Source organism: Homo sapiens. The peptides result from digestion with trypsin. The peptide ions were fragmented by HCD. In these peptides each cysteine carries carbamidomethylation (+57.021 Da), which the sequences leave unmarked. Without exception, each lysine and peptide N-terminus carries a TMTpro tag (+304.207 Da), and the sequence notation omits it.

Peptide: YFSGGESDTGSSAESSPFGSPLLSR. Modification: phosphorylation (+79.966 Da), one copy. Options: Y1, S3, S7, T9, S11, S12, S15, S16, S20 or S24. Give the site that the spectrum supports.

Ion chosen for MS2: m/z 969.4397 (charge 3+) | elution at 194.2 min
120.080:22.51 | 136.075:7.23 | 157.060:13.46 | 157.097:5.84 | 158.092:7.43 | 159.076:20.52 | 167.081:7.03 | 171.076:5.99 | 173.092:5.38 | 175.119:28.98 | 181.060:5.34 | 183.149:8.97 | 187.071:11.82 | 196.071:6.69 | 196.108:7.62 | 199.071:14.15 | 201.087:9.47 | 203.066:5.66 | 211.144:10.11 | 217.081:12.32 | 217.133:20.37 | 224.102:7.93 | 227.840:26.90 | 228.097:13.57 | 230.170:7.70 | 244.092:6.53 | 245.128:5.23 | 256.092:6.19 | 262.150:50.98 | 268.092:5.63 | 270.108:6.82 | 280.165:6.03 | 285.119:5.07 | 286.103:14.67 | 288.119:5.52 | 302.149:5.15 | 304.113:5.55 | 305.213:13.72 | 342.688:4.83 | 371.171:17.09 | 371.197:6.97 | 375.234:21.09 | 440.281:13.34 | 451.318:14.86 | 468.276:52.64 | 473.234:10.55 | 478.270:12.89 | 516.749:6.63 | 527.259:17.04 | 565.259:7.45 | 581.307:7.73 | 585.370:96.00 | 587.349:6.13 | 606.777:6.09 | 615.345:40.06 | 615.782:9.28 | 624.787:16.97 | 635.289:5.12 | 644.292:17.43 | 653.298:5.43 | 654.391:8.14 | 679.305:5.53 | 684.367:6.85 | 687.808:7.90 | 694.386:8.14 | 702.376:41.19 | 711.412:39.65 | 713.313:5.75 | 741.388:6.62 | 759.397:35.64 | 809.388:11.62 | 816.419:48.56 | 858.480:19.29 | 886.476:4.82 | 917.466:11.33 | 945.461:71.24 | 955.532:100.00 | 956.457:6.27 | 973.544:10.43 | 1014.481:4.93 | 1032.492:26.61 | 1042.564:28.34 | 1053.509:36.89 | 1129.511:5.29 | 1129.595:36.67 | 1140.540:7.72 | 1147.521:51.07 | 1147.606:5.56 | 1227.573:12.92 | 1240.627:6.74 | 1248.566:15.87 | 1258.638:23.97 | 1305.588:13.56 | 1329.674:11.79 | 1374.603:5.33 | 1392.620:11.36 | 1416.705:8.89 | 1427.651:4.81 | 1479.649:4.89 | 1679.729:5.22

Compatible with y_9(2+) at 527.259, y_7 at 809.388 and y_9 at 1053.509: S20. Not compatible: S16. The fragment evidence, y_2 at 262.150, y_3 at 375.234 and y_5 at 585.370, agrees with S20 but not with S24. The evidence from y_9(2+) at 527.259, y_7 at 809.388 and y_9 at 1053.509 fits S20 and not S15. site: S20 | peptide: YFSGGESDTGSSAESSPFGS[Phospho]PLLSR.

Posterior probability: 99%
Fragment ions: imm F = 120.080; imm Y = 136.075; y_1-NH3 = 158.092; int(TG) = 159.076; int(AE-CO) = 173.092; y_1 = 175.119; int(PL-CO) = 183.149; int(GE) = 187.071; int(ES-H2O) = 199.071; int(AE) = 201.087; int(SD) = 203.066; int(PL) = 211.144; int(ES) = 217.081; int(PF-CO) = 217.133; int(GGE) = 244.092; int(PF) = 245.128; y_2 = 262.150; int(SAE-H2O) = 270.108; int(SDT-H2O) = 286.103; int(SAE) = 288.119; int(PFG) = 302.149; int(SDT) = 304.113; whole tag = 305.213; y_3 = 375.234; a_1 = 440.281; b_1 = 468.276; y_9-H3PO4(2+) = 478.270; y_9(2+) = 527.259; y_5 = 585.370; a_2 = 587.349; b_2 = 615.345; y_6-H3PO4 = 654.391; b_3-H2O = 684.367; b_3 = 702.376; y_7-H3PO4 = 711.412; b_4-H2O = 741.388; b_4 = 759.397; y_7 = 809.388; b_5 = 816.419; y_8-H3PO4 = 858.480; a_6 = 917.466; b_6 = 945.461; y_9-H3PO4 = 955.532; y_8 = 956.457; b_7-H2O = 1014.481; b_7 = 1032.492; y_10-H3PO4 = 1042.564; y_9 = 1053.509; b_8-H2O = 1129.511; y_11-H3PO4 = 1129.595; y_10 = 1140.540; b_8 = 1147.521; y_11 = 1227.573; b_9 = 1248.566; y_12-H3PO4 = 1258.638; b_10 = 1305.588; y_13-H3PO4 = 1329.674; b_11-H2O = 1374.603; b_11 = 1392.620; y_14-H3PO4 = 1416.705; y_13 = 1427.651; b_12 = 1479.649; b_14 = 1679.729